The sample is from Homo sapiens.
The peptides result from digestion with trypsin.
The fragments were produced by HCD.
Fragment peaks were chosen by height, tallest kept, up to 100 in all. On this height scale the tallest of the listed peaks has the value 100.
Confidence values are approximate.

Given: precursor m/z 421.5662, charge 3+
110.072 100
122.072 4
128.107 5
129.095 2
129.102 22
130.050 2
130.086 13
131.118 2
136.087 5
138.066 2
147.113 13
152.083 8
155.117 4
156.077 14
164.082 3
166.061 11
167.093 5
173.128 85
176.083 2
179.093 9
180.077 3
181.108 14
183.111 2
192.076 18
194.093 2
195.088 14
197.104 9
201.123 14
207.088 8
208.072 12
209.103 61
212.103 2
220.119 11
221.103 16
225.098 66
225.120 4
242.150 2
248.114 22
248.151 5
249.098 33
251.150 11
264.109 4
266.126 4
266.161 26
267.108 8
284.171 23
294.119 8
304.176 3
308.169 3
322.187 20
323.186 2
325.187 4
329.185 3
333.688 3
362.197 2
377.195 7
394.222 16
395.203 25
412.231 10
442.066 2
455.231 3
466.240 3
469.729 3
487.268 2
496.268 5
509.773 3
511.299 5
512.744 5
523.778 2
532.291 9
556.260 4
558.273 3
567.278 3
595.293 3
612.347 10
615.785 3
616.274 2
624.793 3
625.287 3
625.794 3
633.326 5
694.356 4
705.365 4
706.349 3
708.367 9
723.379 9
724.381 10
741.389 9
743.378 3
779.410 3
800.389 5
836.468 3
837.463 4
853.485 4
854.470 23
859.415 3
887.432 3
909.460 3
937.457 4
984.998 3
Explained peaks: 147.113 y1 | 284.171 y2 | 412.231 y3 | 511.299 y4 | 612.347 y5 | 741.389 y6 | 854.470 y7 | 496.268 y8 2+ | 201.123 b2 | 129.102 y1-H2O | 130.086 y1-NH3 | 266.161 y2-H2O | 394.222 y3-H2O | 395.203 y3-NH3 | 723.379 y6-H2O | 362.197 y6-H2O 2+ | 836.468 y7-H2O | 487.268 y8-H2O 2+ | 183.111 b2-H2O | 173.128 a2 | 308.169 int(VAH) | 322.187 int(AHL) | 466.240 int(TVQH) | 110.072 imm. H
Putative peptide: TVAHLQ(deam)TVQHK
Match confidence: confident, 99%
From protein: Long-chain specific acyl-CoA dehydrogenase, mitochondrial (ACADL, P28330); Location: 323-333; Residues the ladder does not order: T1-V2